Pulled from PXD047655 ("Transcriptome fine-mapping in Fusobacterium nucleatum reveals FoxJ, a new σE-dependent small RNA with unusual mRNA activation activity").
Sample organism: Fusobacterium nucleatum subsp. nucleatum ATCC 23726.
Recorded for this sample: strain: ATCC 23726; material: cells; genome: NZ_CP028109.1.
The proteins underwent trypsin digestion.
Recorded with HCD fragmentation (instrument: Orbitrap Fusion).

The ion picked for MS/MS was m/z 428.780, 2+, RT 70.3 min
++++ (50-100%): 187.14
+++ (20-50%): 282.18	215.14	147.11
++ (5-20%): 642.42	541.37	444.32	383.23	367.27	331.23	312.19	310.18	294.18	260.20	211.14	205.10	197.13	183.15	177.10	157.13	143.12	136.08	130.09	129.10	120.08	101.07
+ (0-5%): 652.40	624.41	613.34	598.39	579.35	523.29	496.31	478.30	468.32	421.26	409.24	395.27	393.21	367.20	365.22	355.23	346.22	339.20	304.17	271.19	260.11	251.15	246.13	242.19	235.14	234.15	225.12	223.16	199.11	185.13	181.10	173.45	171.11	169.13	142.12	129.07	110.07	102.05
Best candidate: TLTPLAIK (confident)
Modifications: none
Chemical formula: C40H73N9O11
Calculated mass: 855.5430 Da
Intensity explained: 72%
Backbone bonds with an ion: 6 of 7
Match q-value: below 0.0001
Neutral mass: 855.545 Da
Marked peaks:
129.10 y1-H2O
130.09 y1-NH3
147.11 y1
157.13 LA-CO internal
171.11 TP-CO internal
181.10 TP-H2O internal
183.15 PL-CO internal
185.13 LA internal
187.14 a2
197.13 b2-H2O
199.11 TP internal
211.14 PL internal
215.14 b2
242.19 y2-H2O
260.20 y2
271.19 y5^2+
282.18 PLA internal
294.18 LTP-H2O internal
312.19 LTP internal
331.23 y3
383.23 TPLA internal
395.27 PLAI internal
444.32 y4
541.37 y5
579.35 b6-H2O
624.41 y6-H2O
642.42 y6